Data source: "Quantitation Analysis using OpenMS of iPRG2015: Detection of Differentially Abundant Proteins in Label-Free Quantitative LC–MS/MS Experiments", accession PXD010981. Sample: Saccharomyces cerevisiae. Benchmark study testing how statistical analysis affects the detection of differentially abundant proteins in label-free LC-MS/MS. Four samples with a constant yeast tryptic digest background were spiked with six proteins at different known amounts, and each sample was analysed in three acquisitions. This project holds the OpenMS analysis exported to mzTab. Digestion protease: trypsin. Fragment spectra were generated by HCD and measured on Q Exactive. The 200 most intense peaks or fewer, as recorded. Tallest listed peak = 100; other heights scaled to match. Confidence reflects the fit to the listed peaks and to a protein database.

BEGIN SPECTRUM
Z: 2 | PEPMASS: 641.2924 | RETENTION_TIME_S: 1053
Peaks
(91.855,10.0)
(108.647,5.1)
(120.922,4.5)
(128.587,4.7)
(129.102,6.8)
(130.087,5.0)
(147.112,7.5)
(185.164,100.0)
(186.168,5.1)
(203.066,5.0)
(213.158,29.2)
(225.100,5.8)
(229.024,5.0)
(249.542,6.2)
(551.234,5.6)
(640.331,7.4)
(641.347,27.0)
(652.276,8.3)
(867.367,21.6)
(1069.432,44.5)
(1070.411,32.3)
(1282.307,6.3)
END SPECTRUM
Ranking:
1) LVSDSQTDDSSK (90%)
Modified residues: none
Calculated mass: 1280.5732 Da
Precursor mass error: -2.3 ppm
Explained intensity: 68%
Backbone bonds with an ion: 5 of 11
Protein: Golgin IMH1 (IMH1, Q06704)
Residues the ladder does not order: L1-V2, S3-D4, S5-Q6, D8-S11
Explained peaks:
185.164 → a2
1069.432 → y10
213.158 → b2
867.367 → y8
652.276 → y6
147.112 → y1
129.102 → y1-18
551.234 → y5
186.168 → a2+i
203.066 → internal SD
130.087 → y1-17